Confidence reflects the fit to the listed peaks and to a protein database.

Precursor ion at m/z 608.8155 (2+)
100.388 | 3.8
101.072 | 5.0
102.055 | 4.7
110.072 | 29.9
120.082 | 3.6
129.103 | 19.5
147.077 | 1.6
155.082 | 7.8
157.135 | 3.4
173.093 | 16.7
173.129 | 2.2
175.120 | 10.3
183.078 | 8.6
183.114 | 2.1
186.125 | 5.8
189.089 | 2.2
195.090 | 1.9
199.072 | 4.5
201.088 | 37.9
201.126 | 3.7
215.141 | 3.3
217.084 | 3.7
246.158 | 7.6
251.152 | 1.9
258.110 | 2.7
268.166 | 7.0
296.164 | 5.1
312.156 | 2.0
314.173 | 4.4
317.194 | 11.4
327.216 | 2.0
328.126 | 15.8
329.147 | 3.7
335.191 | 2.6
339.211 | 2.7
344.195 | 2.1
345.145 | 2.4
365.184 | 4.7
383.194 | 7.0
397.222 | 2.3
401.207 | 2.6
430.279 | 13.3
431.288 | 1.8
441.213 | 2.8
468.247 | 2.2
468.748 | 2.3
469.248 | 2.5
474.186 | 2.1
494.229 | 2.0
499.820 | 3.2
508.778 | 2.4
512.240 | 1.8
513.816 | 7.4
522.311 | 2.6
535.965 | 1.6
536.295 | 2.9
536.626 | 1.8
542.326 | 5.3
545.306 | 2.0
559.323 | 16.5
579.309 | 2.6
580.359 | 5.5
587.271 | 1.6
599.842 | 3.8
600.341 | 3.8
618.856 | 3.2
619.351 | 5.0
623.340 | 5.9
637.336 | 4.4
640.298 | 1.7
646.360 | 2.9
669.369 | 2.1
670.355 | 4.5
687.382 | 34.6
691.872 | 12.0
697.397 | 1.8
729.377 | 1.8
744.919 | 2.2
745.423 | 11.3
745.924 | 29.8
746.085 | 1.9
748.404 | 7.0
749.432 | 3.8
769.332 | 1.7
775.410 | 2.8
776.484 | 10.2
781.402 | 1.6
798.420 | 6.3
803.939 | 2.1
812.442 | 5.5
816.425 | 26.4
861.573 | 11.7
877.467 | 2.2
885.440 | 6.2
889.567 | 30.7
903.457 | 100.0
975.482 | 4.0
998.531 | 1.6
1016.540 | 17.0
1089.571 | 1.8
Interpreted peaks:
m/z 175.12: y1
m/z 246.16: y2
m/z 317.19: y3
m/z 430.28: y4
m/z 559.32: y5
m/z 687.38: y6
m/z 344.20: y6++
m/z 816.43: y7
m/z 903.46: y8
m/z 1016.54: y9
m/z 508.78: y9++
m/z 201.09: b2
m/z 314.17: b3
m/z 401.21: b4
m/z 669.37: y6-H2O
m/z 670.36: y6-NH3
m/z 335.19: y6-H2O++
m/z 798.42: y7-H2O
m/z 885.44: y8-H2O
m/z 998.53: y9-H2O
m/z 183.08: b2-H2O
m/z 296.16: b3-H2O
m/z 383.19: b4-H2O
m/z 512.24: b5-H2O
m/z 640.30: b6-H2O
m/z 102.06: a1
m/z 173.09: a2
m/z 173.13: internal IS-CO
m/z 183.11: internal IS-H2O
m/z 189.09: internal SE-CO
m/z 199.07: internal SE-H2O
m/z 201.13: internal IS
m/z 217.08: internal SE
m/z 258.11: internal EQ
m/z 345.15: internal SEQ
m/z 474.19: internal SEQE
m/z 101.07: immonium Q
Call: EAISEQELAAR
Reliability: almost certain
Mods: none
Molecular formula: C50H85N15O20
Calculated monoisotopic mass: 1215.6095 Da
Precursor mass error: +5.7 ppm
Explained intensity: 53%
Bonds covered: 9 of 10
From protein: Fatty-acyl-CoA synthase (SAMN02745219_01463, A0A1M6FGX7)
Location: 173-183

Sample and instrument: Sample origin: Desulfofundulus sp. TPOSR. Conditions of this sample: strain: TPOSR (DSM 110707); genome: GCF_011393055.1; material: cells; time: mid-exponential phase. Enzyme used for proteolysis: trypsin. MS2 spectra: HCD, acquired on Orbitrap Exploris 480.